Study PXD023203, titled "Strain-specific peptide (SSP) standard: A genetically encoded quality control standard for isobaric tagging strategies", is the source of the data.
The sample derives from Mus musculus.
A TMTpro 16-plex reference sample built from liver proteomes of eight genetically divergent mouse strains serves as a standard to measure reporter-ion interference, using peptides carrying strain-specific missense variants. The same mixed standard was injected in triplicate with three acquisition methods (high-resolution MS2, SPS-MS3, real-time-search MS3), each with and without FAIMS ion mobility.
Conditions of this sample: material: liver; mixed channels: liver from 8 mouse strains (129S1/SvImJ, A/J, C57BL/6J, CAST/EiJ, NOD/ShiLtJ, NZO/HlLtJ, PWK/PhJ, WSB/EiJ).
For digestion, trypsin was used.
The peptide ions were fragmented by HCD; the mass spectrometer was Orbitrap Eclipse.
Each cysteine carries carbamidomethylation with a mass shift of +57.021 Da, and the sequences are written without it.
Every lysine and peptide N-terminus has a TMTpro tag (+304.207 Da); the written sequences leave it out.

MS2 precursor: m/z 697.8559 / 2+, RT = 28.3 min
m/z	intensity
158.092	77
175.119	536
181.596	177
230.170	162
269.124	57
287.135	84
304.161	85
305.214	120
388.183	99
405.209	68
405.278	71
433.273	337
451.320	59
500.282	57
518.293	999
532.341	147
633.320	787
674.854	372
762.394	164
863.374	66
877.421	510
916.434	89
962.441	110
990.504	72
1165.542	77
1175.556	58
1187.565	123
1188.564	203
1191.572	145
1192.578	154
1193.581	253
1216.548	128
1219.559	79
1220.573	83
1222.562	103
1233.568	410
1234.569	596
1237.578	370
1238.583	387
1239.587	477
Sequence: QVS[Formyl]DDLTER
How sure: strong
Mods: formylation on S3
Molecular formula: C51[13C]7H96N14[15N]2O23
Error: -2.7 ppm
Explained intensity: 49%
Backbone bonds with an ion: 7 of 8
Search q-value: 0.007
Neutral mass: 1393.697 Da
Explained peaks:
m/z 158.092: y1-NH3
m/z 175.119: y1
m/z 287.135: y2-NH3
m/z 304.161: y2
m/z 305.214: cleaved tag
m/z 388.183: y3-NH3
m/z 405.209: y3
m/z 405.278: a1
m/z 433.273: b1
m/z 500.282: y4-H2O
m/z 518.293: y4
m/z 532.341: b2
m/z 633.320: y5
m/z 762.394: b4
m/z 863.374: y7
m/z 877.421: b5
m/z 962.441: y8
m/z 990.504: b6